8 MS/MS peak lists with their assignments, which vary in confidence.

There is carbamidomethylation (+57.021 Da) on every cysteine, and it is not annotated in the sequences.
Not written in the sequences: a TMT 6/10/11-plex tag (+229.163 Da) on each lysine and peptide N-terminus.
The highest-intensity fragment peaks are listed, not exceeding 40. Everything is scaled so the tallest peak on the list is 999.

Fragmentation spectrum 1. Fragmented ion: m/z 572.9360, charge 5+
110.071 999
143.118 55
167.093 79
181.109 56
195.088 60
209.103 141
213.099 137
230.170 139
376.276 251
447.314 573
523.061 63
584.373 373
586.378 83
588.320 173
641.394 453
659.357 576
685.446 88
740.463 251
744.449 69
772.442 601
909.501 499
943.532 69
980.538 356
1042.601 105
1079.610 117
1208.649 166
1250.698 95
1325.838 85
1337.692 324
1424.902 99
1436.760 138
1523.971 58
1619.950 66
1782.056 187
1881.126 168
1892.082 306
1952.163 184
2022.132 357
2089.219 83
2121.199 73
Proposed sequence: ATEGAIHAVEEVVKEVVGHAK (firm)
Identified fragments:
immonium H 110.071
b6 772.442
b5 659.357
y2 447.314
b7 909.501
y4 641.394
y3 584.373
b15 2022.132
b8 980.538
b11 1337.692
y5 740.463
y1 376.276
y12 1782.056
y14 1952.163
b4 588.320
y13 1881.126
b10 1208.649
internal-HA 209.103
tag ion 230.170
b12 1436.760
b9 1079.610
y9 1424.902
internal-EVVK 685.446
y8 1325.838
y15 2089.219
internal-VKE 586.378
internal-GH-CO 167.093
b16 2121.199
a6 744.449
internal-GH 195.088
y10 1523.971
internal-HA-CO 181.109

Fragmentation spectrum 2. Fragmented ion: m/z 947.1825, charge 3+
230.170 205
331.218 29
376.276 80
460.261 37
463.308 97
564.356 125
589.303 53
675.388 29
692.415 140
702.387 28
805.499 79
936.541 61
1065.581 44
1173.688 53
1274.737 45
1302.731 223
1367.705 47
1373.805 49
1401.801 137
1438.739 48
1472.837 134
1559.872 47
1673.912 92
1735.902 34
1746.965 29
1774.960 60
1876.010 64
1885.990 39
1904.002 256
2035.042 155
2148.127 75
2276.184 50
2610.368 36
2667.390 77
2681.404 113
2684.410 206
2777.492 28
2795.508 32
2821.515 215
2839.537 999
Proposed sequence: TEELNKEVASNTEMIQTSK (firm)
Identified fragments:
precursor 2839.537
b13 1904.002
b7 1302.731
tag ion 230.170
b14 2035.042
y4 692.415
b8 1401.801
b9 1472.837
y3 564.356
y2 463.308
b11 1673.912
y1 376.276
y5 805.499
b15 2148.127
a13 1876.010
y6 936.541
b12 1774.960
b6 1173.688
b3 589.303
b16 2276.184
a8 1373.805
y11 1438.739
b10 1559.872
y10 1367.705
a7 1274.737
y7 1065.581
b13-H2O 1885.990
b2 460.261
a12 1746.965
b1 331.218
y4-NH3 675.388
b4 702.387

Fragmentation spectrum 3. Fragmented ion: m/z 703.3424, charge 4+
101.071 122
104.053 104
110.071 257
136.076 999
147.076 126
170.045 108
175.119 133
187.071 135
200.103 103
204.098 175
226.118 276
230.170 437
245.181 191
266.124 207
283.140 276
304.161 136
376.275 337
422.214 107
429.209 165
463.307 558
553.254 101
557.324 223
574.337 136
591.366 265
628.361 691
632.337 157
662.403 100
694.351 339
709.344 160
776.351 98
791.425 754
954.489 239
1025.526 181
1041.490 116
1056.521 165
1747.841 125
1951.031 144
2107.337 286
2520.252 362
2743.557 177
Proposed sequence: QQAAYYAQTSPQGMPQHPPAPQGQ (good)
Identified fragments:
immonium Y 136.076
b5 791.425
b4 628.361
tag ion 230.170
y7 694.351
internal-PQ 226.118
internal-PQG 283.140
immonium H 110.071
b6 954.489
b3 557.324
internal-QH 266.124
b7 1025.526
y2 204.098
y4 429.209
y10 1056.521
y2-NH3 187.071
y1 147.076
immonium Q 101.071
immonium M 104.053
internal-QA 200.103

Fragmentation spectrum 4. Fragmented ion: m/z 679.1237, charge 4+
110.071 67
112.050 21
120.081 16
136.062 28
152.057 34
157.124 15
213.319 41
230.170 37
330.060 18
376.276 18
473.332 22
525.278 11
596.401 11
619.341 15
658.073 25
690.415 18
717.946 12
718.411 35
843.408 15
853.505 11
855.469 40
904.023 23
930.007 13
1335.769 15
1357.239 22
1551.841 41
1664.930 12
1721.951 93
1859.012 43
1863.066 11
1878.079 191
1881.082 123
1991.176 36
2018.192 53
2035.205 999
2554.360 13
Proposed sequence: FGQGVHHGLSEGWKETEK (good)
Identified fragments:
y11 1721.951
immonium H 110.071
y12 1859.012
y9 1551.841
b6 855.469
tag ion 230.170
b5 718.411
precursor²⁺ 1357.239
a5 690.415
y1 376.276
immonium F 120.081
b4 619.341
y7 1335.769
y12²⁺ 930.007
y10 1664.930
b8²⁺ 525.278

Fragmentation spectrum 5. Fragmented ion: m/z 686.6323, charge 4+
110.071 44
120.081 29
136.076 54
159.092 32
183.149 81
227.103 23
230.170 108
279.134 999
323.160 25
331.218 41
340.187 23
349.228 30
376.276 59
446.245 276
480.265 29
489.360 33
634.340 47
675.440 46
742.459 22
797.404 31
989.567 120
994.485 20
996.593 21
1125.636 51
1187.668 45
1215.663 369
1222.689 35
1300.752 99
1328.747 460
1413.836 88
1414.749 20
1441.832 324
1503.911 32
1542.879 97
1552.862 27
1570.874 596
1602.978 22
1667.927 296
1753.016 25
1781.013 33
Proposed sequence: YSPGYNTEVGDKWIWLK (good)
Identified fragments:
tag ion 230.170
y1 376.276
immonium Y 136.076
b4 634.340
y3 675.440
y2 489.360
immonium W 159.092
y8 1503.911
b5 797.404
b2 480.265
y9 1602.978
b7-H2O 994.485

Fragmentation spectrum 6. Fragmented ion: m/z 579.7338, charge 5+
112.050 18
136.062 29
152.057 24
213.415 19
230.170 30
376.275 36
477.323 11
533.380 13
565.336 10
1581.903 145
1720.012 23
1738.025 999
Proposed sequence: LQSTGNKAEDIKGTECVK (tentative)
Identified fragments:
y1 376.275
tag ion 230.170

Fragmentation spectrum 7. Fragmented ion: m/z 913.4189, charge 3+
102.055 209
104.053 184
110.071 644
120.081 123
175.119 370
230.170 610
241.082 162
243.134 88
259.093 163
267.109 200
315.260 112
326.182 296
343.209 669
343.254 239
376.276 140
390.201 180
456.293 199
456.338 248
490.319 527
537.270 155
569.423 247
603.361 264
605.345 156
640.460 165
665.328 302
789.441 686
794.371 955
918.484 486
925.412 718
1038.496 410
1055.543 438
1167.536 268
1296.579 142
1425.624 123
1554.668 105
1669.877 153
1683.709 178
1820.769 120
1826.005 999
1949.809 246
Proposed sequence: CFQEMLEEEEEHEWFIPAR (firm)
Identified fragments:
b4 794.371
b5 925.412
y6 789.441
y3 343.209
immonium H 110.071
tag ion 230.170
y7 918.484
y8 1055.543
b6 1038.496
y1 175.119
b3 665.328
y3-NH3 326.182
b7 1167.536
y5 603.361
b13 1949.809
immonium E 102.055
internal-EH 267.109
y4 456.293
immonium M 104.053
b1 390.201
b11 1683.709
internal-EE 259.093
internal-EE-H2O 241.082
b2 537.270
b8 1296.579
b9 1425.624
immonium F 120.081
b12 1820.769
b10 1554.668
internal-LE 243.134

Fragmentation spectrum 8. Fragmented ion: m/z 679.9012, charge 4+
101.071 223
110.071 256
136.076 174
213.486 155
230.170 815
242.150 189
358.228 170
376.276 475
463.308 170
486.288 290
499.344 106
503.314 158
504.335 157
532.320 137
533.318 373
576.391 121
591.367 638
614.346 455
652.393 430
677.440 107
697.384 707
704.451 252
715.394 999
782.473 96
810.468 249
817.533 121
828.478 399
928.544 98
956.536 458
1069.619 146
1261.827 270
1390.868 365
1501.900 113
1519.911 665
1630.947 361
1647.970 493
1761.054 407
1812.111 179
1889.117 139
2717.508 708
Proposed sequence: QQQTLQLQEESKLLSQK (firm)
Identified fragments:
b4 715.394
tag ion 230.170
b4-H2O 697.384
y9 1519.911
y3 591.367
y10 1647.970
y1 376.276
b6 956.536
b3 614.346
y11 1761.054
b5 828.478
y8 1390.868
y10-NH3 1630.947
b2 486.288
y7 1261.827
y4 704.451
b5-H2O 810.468
immonium Q 101.071
internal-LQ 242.150
b1 358.228
y2 504.335
b7 1069.619
y12 1889.117
y5 817.533
y9-H2O 1501.900
a6 928.544

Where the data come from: The sample analysed here came from Homo sapiens. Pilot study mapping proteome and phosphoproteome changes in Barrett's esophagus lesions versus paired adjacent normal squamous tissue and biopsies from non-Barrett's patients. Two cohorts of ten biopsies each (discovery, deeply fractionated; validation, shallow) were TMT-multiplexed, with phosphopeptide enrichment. Enzyme: trypsin. Instrument of acquisition: Q Exactive HF-X. Fragments with a clear isotope pattern were recalculated as singly charged ions.